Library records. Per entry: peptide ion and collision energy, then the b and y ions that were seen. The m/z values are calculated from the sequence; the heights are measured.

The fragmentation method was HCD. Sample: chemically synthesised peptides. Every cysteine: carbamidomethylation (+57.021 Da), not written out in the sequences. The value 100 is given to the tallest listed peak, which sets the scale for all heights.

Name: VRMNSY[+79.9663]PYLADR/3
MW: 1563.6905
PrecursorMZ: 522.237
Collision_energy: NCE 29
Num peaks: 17
175.1190 18 y1
237.6372 2 y4++
256.1768 3 b2
290.1459 5 y2
361.1830 39 y3
367.6952 44 y6++
387.2173 1 b3
416.1646 10 b6++
464.6910 3 b7++
474.2671 61 y4
501.2602 19 b4
588.2922 36 b5
637.3304 32 y5
734.3832 100 y6
831.3219 40 b6
977.4128 1 y7
1091.4380 17 b8

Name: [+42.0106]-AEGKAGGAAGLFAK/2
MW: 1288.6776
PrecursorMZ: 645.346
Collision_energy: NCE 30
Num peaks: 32
147.1128 20 y1
218.1499 28 y2
243.0975 14 b2
300.1190 12 b3
365.2183 31 y3
378.1878 3 b9++
396.2242 1 y9++
406.6985 5 b10++
428.2140 7 b4
463.2405 6 b11++
478.3024 4 y4
495.7902 20 y11++
499.2511 33 b5
524.3009 41 y12++
535.3239 11 y5
536.7747 2 b12++
556.2726 6 b6
588.8222 20 y13++
606.3610 11 y6
677.3981 6 y7
684.3311 1 b8
734.4196 14 y8
755.3682 1 b9
791.4410 68 y9
812.3897 15 b10
862.4781 100 y10
925.4738 11 b11
990.5731 7 y11
1047.5946 9 y12
1072.5422 3 b12
1143.5793 3 b13
1176.6372 1 y13

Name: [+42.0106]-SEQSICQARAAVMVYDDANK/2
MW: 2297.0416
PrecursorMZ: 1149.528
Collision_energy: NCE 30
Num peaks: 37
130.0499 3 b1
147.1128 30 y1
261.1557 80 y2
332.1928 83 y3
387.1510 19 b3
447.2198 95 y4
474.1831 30 b4
562.2467 50 y5
587.2672 27 b5
622.7880 38 b11++
672.3223 34 b12++
725.3101 100 y6
737.8425 7 b13++
776.3828 4 y14++
787.3767 7 b14++
824.3785 38 y7
856.3982 13 y15++
912.9402 7 y16++
946.3935 9 b8
955.4189 45 y8
1020.4855 32 y18++
1054.4874 20 y9
1085.0068 13 y19++
1102.4946 18 b9
1125.5245 12 y10
1173.5317 17 b10
1196.5616 9 y11
1244.5688 37 b11
1343.6372 65 b12
1423.6998 8 y13
1474.6777 49 b13
1551.7584 6 y14
1573.7461 52 b14
1711.7891 9 y15
1736.8094 16 b15
1851.8364 15 b16
1966.8633 19 b17

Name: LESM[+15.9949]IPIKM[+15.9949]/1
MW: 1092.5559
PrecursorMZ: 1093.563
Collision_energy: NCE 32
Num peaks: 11
166.0532 5 y1
243.1339 5 b2
294.1482 34 y2
330.1660 8 b3
477.2014 27 b4
504.2850 100 y4
590.2854 17 b5
617.3691 9 y5
687.3382 7 b6
800.4222 6 b7
851.4365 3 y7

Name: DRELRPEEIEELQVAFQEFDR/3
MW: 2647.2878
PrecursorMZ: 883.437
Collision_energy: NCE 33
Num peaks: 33
175.1190 94 y1
335.6852 19 b5++
401.1779 19 b3
437.2143 25 y3
448.7329 25 b7++
513.2542 31 b8++
514.2620 6 b4
566.2569 12 y4
634.3175 38 b10++
670.3631 12 b5
694.3155 19 y5
698.8388 56 b11++
755.3808 25 b12++
819.4101 100 b13++
841.3839 50 y6
868.9443 25 b14++
896.4584 6 b7
904.4629 31 b15++
912.4210 88 y7
977.9971 12 b16++
1011.4894 50 y8
1042.0264 19 b17++
1106.5476 12 b18++
1124.5659 19 y18++
1139.5480 31 y9
1180.0819 12 b19++
1189.0872 19 y19++
1237.5953 44 b20++
1252.6321 25 y10
1381.6747 19 y11
1510.7173 12 y12
1623.8013 19 y13
1978.9392 6 y16

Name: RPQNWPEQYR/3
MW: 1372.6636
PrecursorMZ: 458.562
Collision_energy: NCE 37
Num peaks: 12
175.1190 33 y1
191.6135 2 b3++
254.1611 36 b2
338.1823 8 y2
346.6718 10 y5++
382.2197 21 b3
466.2408 31 y3
496.2627 79 b4
595.2834 36 y4
682.3420 10 b5
692.3362 100 y5
878.4155 2 y6

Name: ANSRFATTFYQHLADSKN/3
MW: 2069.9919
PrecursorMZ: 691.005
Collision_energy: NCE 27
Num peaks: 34
133.0608 32 y1
186.0873 3 b2
261.1557 8 y2
348.1878 46 y3
374.6905 1 b7++
392.7010 14 y7++
425.2143 3 b8++
429.2205 2 b4
456.7303 3 y8++
463.2147 7 y4
498.7485 6 b9++
534.2518 20 y5
538.2620 6 y9++
576.2889 1 b5
580.2802 4 b10++
611.7962 4 y10++
644.3094 4 b11++
647.3260 27 b6
662.3200 2 y11++
712.8389 44 b12++
748.3737 8 b7
769.3810 30 b13++
784.3948 21 y7
804.8995 24 b14++
849.4213 14 b8
862.4130 100 b15++
905.9290 33 b16++
912.4534 6 y8
943.4632 6 y16++
969.9765 28 b17++
996.4897 20 b9
1075.5167 3 y9
1159.5531 10 b10
1287.6117 20 b11

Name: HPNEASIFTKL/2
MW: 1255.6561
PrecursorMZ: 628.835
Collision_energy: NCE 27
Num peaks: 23
132.1019 2 y1
235.1190 65 b2
260.1969 50 y2
361.2445 27 y3
375.1825 3 b7++
448.7167 5 b8++
478.2045 3 b4
499.2405 9 b9++
508.3130 15 y4
549.2416 5 b5
560.3058 100 y10++
563.2880 17 b10++
621.3970 3 y5
636.2736 9 b6
708.4291 5 y6
749.3577 32 b7
779.4662 5 y7
896.4261 50 b8
908.5088 8 y8
997.4738 52 b9
1022.5517 32 y9
1119.6045 35 y10
1125.5687 2 b10

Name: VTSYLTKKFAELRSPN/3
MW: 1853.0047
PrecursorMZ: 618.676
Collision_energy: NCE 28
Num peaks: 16
133.0608 25 y1
201.1234 28 b2
230.1135 7 y2
451.2187 4 b4
473.2467 7 y4
570.3266 3 b10++
586.3307 15 y5
595.3380 5 y10++
645.8619 17 y11++
702.4039 22 y12++
715.3734 7 y6
783.9355 22 y13++
786.4105 11 y7
827.4516 100 y14++
877.9754 51 y15++
933.4789 11 y8

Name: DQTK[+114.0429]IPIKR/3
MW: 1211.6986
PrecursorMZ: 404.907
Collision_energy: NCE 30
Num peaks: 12
175.1190 16 y1
244.0928 15 b2
257.1790 24 y4++
303.2139 10 y2
313.7210 6 y5++
345.1405 2 b3
416.2980 10 y3
434.7900 8 y6++
485.3138 27 y7++
513.3508 100 y4
587.2784 2 b4
626.4348 24 y5

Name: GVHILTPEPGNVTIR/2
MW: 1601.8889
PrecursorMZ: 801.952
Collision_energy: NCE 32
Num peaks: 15
175.1190 6 y1
288.2030 1 y2
294.1561 100 b3
389.2507 2 y3
407.2401 44 b4
520.3242 19 b5
621.3719 14 b6
714.8959 3 b14++
723.9068 5 y13++
756.4363 31 y7
885.4789 3 y8
982.5316 91 y9
1083.5793 50 y10
1196.6633 63 y11
1309.7474 22 y12

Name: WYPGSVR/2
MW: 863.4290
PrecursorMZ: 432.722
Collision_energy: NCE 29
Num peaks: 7
175.1190 6 y1
258.1505 19 y5++
350.1499 2 b2
361.2194 2 y3
418.2408 10 y4
515.2936 100 y5
678.3569 8 y6

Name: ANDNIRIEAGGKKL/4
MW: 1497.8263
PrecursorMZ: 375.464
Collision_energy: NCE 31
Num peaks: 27
132.1019 16 y1
186.0873 27 b2
223.1603 9 y4++
251.6710 40 y5++
260.1969 99 y2
287.1896 72 y6++
301.1143 2 b3
324.5381 14 y9+++
351.7109 8 y7++
362.2328 13 y10+++
388.2918 13 y3
400.2471 14 y11+++
408.2529 11 y8++
438.5894 10 y12+++
445.3133 23 y4
476.6037 4 y13+++
486.3035 100 y9++
499.2567 16 b9++
502.3347 95 y5
542.8455 75 y10++
573.3719 97 y6
599.8669 52 y11++
620.3256 7 b12++
657.3804 43 y12++
702.4145 26 y7
815.4985 9 y8
926.4690 7 b8

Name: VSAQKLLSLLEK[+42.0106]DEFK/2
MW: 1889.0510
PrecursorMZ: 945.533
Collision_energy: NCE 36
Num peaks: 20
147.1128 47 y1
187.1077 77 b2
258.1448 22 b3
294.1812 75 y2
386.2034 61 b4
423.2238 26 y3
514.2984 24 b5
538.2507 60 y4
627.3824 75 b6
708.3563 100 y5
740.4665 30 b7
837.3989 67 y6
940.5826 8 b9
950.4829 56 y7
1063.5670 39 y8
1150.5990 98 y9
1182.7092 6 b11
1263.6831 82 y10
1376.7672 59 y11
1504.8622 16 y12